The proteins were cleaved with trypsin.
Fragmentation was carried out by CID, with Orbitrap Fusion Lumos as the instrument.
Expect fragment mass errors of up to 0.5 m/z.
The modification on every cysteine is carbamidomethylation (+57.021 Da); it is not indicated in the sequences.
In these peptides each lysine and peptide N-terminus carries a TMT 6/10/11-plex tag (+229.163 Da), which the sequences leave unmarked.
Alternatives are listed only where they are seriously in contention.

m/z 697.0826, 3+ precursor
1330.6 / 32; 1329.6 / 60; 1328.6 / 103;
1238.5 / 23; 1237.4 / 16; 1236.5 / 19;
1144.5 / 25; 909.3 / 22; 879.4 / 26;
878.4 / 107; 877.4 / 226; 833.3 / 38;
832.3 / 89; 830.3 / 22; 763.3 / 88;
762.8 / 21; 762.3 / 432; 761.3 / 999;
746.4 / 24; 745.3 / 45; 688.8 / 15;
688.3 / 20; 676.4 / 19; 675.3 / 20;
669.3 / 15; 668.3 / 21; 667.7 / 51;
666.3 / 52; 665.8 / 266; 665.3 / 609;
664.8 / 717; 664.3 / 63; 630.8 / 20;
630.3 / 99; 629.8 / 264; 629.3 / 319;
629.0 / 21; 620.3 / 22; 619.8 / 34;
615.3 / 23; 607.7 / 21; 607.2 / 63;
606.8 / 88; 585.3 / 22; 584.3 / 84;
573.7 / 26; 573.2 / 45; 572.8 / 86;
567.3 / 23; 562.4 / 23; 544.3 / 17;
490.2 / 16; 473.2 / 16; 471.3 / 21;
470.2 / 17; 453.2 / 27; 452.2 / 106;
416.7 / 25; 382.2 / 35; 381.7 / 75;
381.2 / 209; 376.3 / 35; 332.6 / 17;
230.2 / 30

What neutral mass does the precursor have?
Result 2088.226 Da; calc: (m/z − 1.00728) × 3.

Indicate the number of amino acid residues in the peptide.
The peptide is 19 residues long.

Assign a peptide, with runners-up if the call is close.
- SGPLPPVPLGIAPPPPTPR (0.99)

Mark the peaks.
m/z 470.2: y4
m/z 567.3: y5
m/z 664.3: y6
m/z 761.3: y7
m/z 381.2: y7^2
m/z 832.3: y8
m/z 416.7: y8^2
m/z 606.8: y12^2
m/z 471.3: b3
m/z 584.3: b4
m/z 877.4: b7
m/z 1144.5: b10
m/z 572.8: b10^2
m/z 629.3: b11^2
m/z 1328.6: b12
m/z 664.8: b12^2
m/z 452.2: y4-18
m/z 620.3: b11-18^2
m/z 585.3: b4 iso1
m/z 762.3: y7 iso1
m/z 833.3: y8 iso1
m/z 878.4: b7 iso1
m/z 1329.6: b12 iso1

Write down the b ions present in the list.
b3, b4, b7, b10, b11 and b12.

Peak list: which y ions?
y4, y5, y6, y7, y8 and y12.

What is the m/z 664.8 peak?
The signal at m/z 664.8 corresponds to b12^2, namely the first 12 residues (SGPLPPVPLGIA), charge 2+.

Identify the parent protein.
Actin nucleation-promoting factor WAS (WAS, P42768, Homo sapiens), residues 339 to 357.